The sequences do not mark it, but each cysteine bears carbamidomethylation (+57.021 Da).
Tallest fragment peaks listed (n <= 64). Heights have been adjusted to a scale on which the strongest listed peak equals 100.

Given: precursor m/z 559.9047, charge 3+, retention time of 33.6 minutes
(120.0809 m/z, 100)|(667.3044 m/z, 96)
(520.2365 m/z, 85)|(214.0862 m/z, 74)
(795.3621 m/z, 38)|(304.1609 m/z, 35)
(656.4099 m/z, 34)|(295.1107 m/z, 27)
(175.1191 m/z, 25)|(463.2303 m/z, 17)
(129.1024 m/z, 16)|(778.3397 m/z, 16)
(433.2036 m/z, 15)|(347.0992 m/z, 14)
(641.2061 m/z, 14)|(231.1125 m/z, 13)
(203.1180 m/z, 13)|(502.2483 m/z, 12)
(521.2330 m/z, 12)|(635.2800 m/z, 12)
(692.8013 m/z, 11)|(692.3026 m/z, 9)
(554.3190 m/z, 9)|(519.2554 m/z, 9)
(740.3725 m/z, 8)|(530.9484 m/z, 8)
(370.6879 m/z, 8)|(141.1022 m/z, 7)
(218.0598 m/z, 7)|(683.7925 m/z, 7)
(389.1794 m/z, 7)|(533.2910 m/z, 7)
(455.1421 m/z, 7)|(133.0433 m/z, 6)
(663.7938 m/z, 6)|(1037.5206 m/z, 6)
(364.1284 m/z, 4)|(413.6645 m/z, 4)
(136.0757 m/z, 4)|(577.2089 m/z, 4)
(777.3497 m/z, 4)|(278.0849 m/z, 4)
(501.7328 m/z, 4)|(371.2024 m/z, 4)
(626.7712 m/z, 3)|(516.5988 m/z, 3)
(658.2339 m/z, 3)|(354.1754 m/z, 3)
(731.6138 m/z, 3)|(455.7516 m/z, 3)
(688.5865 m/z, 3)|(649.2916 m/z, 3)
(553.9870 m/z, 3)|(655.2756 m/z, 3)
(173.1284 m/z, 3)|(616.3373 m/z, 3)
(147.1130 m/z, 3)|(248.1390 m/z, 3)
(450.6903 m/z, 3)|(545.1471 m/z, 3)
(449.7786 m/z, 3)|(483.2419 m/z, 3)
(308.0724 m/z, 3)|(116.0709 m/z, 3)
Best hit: FM[+15.9949]CGEK[+114.0429]QFSEER
ID confidence: 0.99
Modifications: oxidation on M2 and a diglycine remnant of ubiquitin on K6; Chemical formula: C69H104N20O25S2; Error: -0.0 ppm; Share of listed intensity explained: 63%; Backbone bonds with an ion: 9 of 11; Precursor neutral mass: 1676.692 Da; Residues the ladder does not order: F1-M2, G4-E5
Labelled peaks:
  120.0809 imm. F
  133.0433 imm. C(cam)
  175.1191 y1
  218.0598 int(CG)
  231.1125 b2-CH4SO
  295.1107 b2
  304.1609 y2
  308.0724 int(M[+15.9949]C)
  347.0992 int(CGE)
  371.2024 int(K[+114.0429]Q)
  389.1794 y6-H2O²⁺
  433.2036 y3
  455.1421 b3
  519.2554 y7²⁺
  520.2365 y4
  577.2089 b5-CH4SO
  641.2061 b5
  649.2916 y5-H2O
  667.3044 y5
  683.7925 y10-NH3²⁺
  692.3026 y10²⁺
  692.8013 y10²⁺ isotope
  777.3497 y6-H2O
  778.3397 y6-NH3
  795.3621 y6

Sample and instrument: Source organism: Mus musculus. Urea lysis, DTT reduction, iodoacetamide alkylation, trypsin digestion, C18 desalting, K-ε-GG antibody enrichment (PTMScan); nanoLC on 30 cm C18 column, Q Exactive Plus data-dependent top 10, positive mode. The sample: material: macrophages; treatment: interleukin-4; extract: K-ε-GG ubiquitin remnant peptide enrichment. Proteolysis was carried out with trypsin. The data were collected using HCD fragmentation.